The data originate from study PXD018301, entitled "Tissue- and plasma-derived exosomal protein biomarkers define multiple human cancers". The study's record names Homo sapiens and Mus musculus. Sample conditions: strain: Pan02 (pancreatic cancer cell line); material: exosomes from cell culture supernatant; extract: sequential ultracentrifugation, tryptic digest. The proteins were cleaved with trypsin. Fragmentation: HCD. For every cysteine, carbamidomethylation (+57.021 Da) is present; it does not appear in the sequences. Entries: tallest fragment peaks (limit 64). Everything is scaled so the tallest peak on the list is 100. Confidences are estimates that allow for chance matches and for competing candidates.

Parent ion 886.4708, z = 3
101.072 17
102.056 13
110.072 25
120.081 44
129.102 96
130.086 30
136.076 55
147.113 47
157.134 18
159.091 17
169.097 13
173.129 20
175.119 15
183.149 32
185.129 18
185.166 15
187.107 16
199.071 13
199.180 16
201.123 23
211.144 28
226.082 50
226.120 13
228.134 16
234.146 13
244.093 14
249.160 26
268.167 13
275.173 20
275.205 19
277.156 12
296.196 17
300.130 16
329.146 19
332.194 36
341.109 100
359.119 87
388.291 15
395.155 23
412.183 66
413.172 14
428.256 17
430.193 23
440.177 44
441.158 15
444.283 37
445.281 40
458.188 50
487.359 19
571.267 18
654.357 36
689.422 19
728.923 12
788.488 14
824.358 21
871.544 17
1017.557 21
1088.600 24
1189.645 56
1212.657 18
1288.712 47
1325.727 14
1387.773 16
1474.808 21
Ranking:
* ENDVIISINGQSVVTANDVSDVIKK (confident, 99%)
Mods: none
Chemical formula: C113H193N31O42
Mass error: -0.5 ppm
Intensity explained: 57%
Source protein: Serine protease HTRA1 (Htra1, Q9R118)
Residues: 430-454
Protein's organism: Mus musculus
Order not fixed by the main ion series: E1-N2, I6-Q11, N17-D18, S20-D21
Assigned peaks:
- 101.072: imm Q
- 102.056: a1
- 129.102: y1-18
- 130.086: y1-17
- 147.113: y1
- 169.097: int. SV-18
- 173.129: int. IS-28
- 187.107: int. SV
- 201.123: int. IS
- 226.082: b2-18
- 228.134: int. IN
- 244.093: b2
- 275.205: y2
- 300.130: int. NGQ
- 329.146: int. NDV
- 341.109: b3-18
- 359.119: b3
- 388.291: y3
- 430.193: a4
- 440.177: b4-18
- 441.158: b4-17
- 458.188: b4
- 487.359: y4
- 571.267: b5
- 689.422: y6
- 788.488: y7
- 1017.557: y9
- 1088.600: y10
- 1189.645: y11
- 1288.712: y12
- 1387.773: y13
- 1474.808: y14